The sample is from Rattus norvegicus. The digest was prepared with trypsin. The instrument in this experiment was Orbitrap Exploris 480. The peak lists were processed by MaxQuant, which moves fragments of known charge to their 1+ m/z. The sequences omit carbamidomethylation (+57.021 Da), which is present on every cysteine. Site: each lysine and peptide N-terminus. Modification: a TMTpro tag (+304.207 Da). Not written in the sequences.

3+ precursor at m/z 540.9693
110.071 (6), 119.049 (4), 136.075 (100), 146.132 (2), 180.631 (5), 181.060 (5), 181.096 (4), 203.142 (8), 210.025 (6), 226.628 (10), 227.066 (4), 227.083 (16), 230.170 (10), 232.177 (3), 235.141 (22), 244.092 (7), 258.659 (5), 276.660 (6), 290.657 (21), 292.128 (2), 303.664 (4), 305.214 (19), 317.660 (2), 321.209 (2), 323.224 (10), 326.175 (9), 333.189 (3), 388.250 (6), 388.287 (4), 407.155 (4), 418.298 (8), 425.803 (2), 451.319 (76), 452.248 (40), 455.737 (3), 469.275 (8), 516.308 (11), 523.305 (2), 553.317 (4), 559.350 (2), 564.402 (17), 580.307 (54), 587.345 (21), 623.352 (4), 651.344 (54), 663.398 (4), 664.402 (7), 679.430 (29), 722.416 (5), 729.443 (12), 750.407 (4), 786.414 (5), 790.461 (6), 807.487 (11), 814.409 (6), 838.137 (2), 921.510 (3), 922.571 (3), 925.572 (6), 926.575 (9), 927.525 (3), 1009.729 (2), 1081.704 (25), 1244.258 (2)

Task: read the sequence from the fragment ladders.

The precursor is at m/z 540.9693, its charge is 3+, and its neutral mass is 1619.886 Da.

y series, read from the C-terminus, beginning at water plus a proton (19.018):
y1 451.319: +432.301 = K(+304.21)
y2 564.402: +113.083 = L/I
y3 679.430: +115.028 = D
y4 807.487: +128.057 = Q
Final y -> MH+: 813.41 = an unread stretch

b series, reading in from the N-terminus, initial value a proton (1.007):
b1 452.248: +451.241 = M(+15.99) with the terminal +304.21
b2 580.307: +128.059 = Q
b3 651.344: +71.037 = A
b4 814.409: +163.065 = Y

The matched sequence, M(ox)QAYQDIK, has a theoretical mass of 1619.884 Da. The ladders do not distinguish L from I.

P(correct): 99%
Ion assignments:
136.075	immonium Y
244.092	int QD
292.128	int YQ
305.214	whole tag
407.155	int YQD
451.319	y1
452.248	b1
516.308	b2-64
564.402	y2
580.307	b2
587.345	b3-64
623.352	a3
651.344	b3
679.430	y3
750.407	b4-64
786.414	a4
790.461	y4-17
807.487	y4
814.409	b4